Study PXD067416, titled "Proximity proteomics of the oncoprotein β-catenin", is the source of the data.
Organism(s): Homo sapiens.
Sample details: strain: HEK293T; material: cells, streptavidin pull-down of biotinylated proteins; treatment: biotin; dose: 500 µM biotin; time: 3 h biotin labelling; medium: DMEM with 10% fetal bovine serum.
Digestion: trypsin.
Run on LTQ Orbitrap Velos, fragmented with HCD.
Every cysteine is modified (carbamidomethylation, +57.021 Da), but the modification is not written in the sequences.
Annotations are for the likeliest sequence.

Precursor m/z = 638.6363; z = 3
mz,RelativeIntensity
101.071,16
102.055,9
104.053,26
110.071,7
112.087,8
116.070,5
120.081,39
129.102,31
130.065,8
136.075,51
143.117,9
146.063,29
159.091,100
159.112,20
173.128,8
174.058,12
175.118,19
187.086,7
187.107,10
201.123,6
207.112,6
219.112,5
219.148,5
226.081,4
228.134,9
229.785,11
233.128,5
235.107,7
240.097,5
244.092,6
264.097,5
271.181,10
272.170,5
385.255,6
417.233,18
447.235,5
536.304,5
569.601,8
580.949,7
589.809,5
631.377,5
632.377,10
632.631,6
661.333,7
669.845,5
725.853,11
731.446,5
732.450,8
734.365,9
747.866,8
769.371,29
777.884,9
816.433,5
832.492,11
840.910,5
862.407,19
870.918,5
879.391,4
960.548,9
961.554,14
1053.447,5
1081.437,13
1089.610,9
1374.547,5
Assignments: 175.118 y1+ | 272.170 y2+ | 385.255 y3+ | 271.181 y4++ | 417.233 y6++ | 669.845 y10++ | 734.365 y11++ | 777.884 y12++ | 870.918 y13++ | 580.949 y13+++ | 174.058 b1+ | 1081.437 b8+ | 816.433 y6-NH3+ | 661.333 y10-NH3++ | 725.853 y11-NH3++ | 769.371 y12-NH3++ | 862.407 y13-NH3++ | 146.063 a1+ | 1053.447 a8+ | 632.631 precursor-H2O+++ | 102.055 imm E | 104.053 imm M | 112.087 imm R-NH3 | 136.075 imm Y | 159.091 imm W
Leading candidate: [+42.0106]-MWSEGRYEYERIPR [99%]
Elemental formula: C85H124N24O25S | Theoretical neutral mass: 1912.8890 Da | Precursor mass error: -1.0 ppm | Backbone bonds with an ion: 9 of 13 | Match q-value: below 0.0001 | Observed mass: 1912.887 Da